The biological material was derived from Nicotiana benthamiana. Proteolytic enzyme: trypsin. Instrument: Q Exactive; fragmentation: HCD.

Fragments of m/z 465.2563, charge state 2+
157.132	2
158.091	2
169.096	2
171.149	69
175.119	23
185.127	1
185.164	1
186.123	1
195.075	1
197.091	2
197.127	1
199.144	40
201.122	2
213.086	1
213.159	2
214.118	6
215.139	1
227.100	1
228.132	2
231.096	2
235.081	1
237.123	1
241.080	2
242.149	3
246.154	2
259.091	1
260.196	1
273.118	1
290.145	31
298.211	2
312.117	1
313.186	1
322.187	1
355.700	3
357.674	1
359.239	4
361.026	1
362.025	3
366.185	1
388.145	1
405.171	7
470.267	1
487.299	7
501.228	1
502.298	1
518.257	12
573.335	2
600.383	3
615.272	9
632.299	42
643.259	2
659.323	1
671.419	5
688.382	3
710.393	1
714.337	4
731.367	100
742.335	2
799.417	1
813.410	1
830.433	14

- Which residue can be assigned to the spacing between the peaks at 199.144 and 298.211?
  The gap amounts to 99.067; the matching residue is valine (V) at residue mass 99.068.

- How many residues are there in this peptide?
  Number of residues: 8.

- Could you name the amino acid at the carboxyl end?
  Arginine [R].

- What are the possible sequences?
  {"VVVNLDDR": "near certain"}

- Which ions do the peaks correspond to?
  y(6) (731.367), a(2) (171.149), y(5) (632.299), b(2) (199.144), y(2) (290.145), y(1) (175.119), y(7) (830.433), y(4) (518.257), y(5)-NH3 (615.272), y(3) (405.171), int(VN) (214.118), y(6)-NH3 (714.337), y(1)-NH3 (158.091), b(3) (298.211), int(NL) (228.132), int(VVN) (313.186), y(3)-NH3 (388.145), y(7)-NH3 (813.410), y(2)-NH3 (273.118), int(VN-CO) (186.123), y(4)-NH3 (501.228), y(6)²⁺ (366.185), y(6)-NH3²⁺ (357.674)

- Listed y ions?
  y1, y2, y3, y4, y5, y6 and y7.

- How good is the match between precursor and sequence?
  The calculated m/z comes out at 465.2562, for an error of +0.3 ppm.

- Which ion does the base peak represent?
  m/z 731.367 represents y(6), namely the last 6 residues (VNLDDR), charge 1+.